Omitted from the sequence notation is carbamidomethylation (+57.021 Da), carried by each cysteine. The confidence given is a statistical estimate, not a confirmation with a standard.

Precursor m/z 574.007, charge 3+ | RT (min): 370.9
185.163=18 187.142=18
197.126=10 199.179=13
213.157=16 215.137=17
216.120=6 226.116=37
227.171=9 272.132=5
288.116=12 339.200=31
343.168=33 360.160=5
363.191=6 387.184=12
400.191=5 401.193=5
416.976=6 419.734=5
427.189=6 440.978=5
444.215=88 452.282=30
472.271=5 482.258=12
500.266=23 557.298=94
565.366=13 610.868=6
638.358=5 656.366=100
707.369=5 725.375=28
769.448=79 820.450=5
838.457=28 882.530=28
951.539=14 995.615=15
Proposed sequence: ITEGVPQLLIVLTAD[Dehydrated]R 85%
Elemental formula: C78H134N20O23; Share of listed intensity explained: 95%; Backbone bonds with an ion: 10 of 15; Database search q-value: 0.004; Protein match: Collagen alpha-3(VI) chain (COL6A3, P12111); Location: 1128-1143; Protein's organism: Homo sapiens; Neutral mass: 1718.999 Da; Order not fixed by the main ion series: I1-T2, E3-V5, P6-Q7, D15-R16
Fragment annotation:
272.132,y2
343.168,y3
444.215,y4
557.298,y5
656.366,y6
769.448,y7
882.530,y8
995.615,y9
610.868,y11++
215.137,b2
500.266,b5
725.375,b7
838.457,b8
951.539,b9
427.189,y4-NH3
638.358,y6-H2O
197.126,b2-H2O
482.258,b5-H2O
707.369,b7-H2O
820.450,b8-H2O
187.142,a2
472.271,a5
185.163,int IV-CO
199.179,int LL-CO
213.157,int IV
226.116,int PQ
227.171,int LL
288.116,int TEG
339.200,int PQL
387.184,int TEGV
452.282,int PQLL
565.366,int PQLLI

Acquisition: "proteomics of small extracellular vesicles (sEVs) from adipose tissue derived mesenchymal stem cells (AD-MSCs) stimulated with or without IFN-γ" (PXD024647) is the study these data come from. Sampled organism(s): Homo sapiens. Recorded for this sample: strain: adipose tissue-derived mesenchymal stem cells (passage 4); material: small extracellular vesicles from culture supernatant; treatment: interferon gamma pre-conditioning; medium: serum-free advanced DMEM with GlutaMAX; time: 48 h conditioning; extract: ultracentrifugation-enriched small extracellular vesicles, tryptic digest. The protease here was trypsin. The mass spectrometer used for acquisition was Q Exactive HF.